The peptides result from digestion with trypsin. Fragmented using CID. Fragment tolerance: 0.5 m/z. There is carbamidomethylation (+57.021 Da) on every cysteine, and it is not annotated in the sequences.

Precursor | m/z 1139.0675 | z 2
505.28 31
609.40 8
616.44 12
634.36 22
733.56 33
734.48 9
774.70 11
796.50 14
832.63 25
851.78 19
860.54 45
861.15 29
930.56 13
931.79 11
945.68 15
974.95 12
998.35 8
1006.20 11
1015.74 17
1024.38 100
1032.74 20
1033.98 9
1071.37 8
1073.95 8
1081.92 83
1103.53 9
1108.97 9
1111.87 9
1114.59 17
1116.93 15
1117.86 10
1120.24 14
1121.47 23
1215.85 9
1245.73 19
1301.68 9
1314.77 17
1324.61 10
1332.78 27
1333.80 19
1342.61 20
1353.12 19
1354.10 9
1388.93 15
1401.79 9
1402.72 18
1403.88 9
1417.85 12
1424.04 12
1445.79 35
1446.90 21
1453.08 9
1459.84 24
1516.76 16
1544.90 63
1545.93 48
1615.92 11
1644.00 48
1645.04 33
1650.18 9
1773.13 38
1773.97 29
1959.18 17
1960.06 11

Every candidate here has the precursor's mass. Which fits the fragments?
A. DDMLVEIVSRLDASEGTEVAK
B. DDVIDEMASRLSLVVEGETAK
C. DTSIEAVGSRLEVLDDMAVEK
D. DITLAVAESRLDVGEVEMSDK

B (DDVIDEMASRLSLVVEGETAK). The number of matched b and y ions is 5 for A, 20 for B, 4 for C and 5 for D.

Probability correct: 99%
Marked peaks:
y5+: 505.28
y6-H2O+: 616.44
y6+: 634.36
y7+: 733.56
y7+ isotope: 734.48
y8+: 832.63
y16-H2O++: 851.78
y16++: 860.54
y9+: 945.68
y18++: 974.95
y19++: 1024.38
y10+: 1032.74
y20++: 1081.92
b10-H2O+: 1114.59
b11+: 1245.73
b12-H2O+: 1314.77
b12+: 1332.78
b12+ isotope: 1333.80
y13+: 1388.93
a13+: 1417.85
b13+: 1445.79
b13+ isotope: 1446.90
y14+: 1459.84
b14+: 1544.90
b14+ isotope: 1545.93
b15+: 1644.00
b15+ isotope: 1645.04
b16+: 1773.13
b16+ isotope: 1773.97
b18+: 1959.18
b18+ isotope: 1960.06